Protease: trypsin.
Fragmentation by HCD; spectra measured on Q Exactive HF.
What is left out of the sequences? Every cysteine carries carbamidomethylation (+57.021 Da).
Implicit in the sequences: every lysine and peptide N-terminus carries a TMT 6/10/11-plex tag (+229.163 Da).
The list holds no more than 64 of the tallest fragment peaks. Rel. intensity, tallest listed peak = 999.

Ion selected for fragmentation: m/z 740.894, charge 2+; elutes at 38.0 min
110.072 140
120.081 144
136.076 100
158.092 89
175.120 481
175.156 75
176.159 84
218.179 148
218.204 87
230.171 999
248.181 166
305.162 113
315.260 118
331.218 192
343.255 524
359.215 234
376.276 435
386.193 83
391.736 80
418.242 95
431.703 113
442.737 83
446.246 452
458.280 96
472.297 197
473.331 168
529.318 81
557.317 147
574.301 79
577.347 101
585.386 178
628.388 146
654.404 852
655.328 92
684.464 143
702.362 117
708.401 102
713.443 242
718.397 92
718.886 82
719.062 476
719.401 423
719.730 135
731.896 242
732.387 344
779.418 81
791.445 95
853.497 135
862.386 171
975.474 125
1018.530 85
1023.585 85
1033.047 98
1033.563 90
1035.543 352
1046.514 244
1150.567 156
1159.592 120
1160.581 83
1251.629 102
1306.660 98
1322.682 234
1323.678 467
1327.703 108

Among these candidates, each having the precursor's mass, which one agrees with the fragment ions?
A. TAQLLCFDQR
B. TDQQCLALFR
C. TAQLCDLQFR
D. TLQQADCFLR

Option B, TDQQCLALFR. Counting the matched b and y ions gives 4 for A, 13 for B, 5 for C and 5 for D.

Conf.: 0.99
Peak assignments: 175.120: y1, 779.418: y6, 1035.543: y8, 1150.567: y9, 331.218: b1, 446.246: b2, 574.301: b3, 702.362: b4, 862.386: b5, 975.474: b6, 1046.514: b7, 1159.592: b8, 1306.660: b9, 158.092: y1-NH3, 305.162: y2-NH3, 1018.530: y8-NH3, 418.242: a2, 731.896: precursor-H2O^2+, 732.387: precursor-NH3^2+, 120.081: imm. F, 230.171: tag ion
Further peaks fit a co-eluting peptide: EVGIYLNSK/2 at m/z 740.94, with 376.276: y1, 458.280: b2, 577.347: y3, 628.388: b4, 791.445: b5, 853.497: y5